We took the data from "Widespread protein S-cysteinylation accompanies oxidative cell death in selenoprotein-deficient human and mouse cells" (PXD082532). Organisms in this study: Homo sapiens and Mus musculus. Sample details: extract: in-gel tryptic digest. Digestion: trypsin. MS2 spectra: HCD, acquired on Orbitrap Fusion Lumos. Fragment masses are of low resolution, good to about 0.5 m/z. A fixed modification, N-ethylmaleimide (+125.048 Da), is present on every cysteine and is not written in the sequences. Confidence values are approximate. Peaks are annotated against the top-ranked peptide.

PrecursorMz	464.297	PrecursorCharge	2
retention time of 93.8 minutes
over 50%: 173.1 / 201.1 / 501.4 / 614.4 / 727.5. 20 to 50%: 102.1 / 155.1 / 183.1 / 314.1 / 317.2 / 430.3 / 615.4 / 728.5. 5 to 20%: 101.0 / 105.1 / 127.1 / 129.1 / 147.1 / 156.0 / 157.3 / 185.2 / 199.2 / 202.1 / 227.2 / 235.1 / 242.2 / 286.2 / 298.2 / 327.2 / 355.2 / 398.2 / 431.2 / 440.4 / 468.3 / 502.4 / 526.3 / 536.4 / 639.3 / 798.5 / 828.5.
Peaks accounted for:
173.1	a2+
614.4	y6+
201.1	b2+
727.5	y7+
501.4	y5+
728.5	y7+ iso1
430.3	y4+
615.4	y6+ iso1
317.2	y3+
183.1	b2-H2O+
102.1	a1+
314.1	b3+
147.1	y1+
129.1	y1-H2O+
502.4	y5+ iso1
798.5	y8+
242.2	y2-H2O+
286.2	a3+
431.2	y4+ iso1
Potential peptides:
  (ac)-SALLALGLK, 0.85
Modified residues: acetylation on the N-terminus; Matched intensity: 74%; Backbone bonds with an ion: 7 of 8; Measured neutral mass: 926.579 Da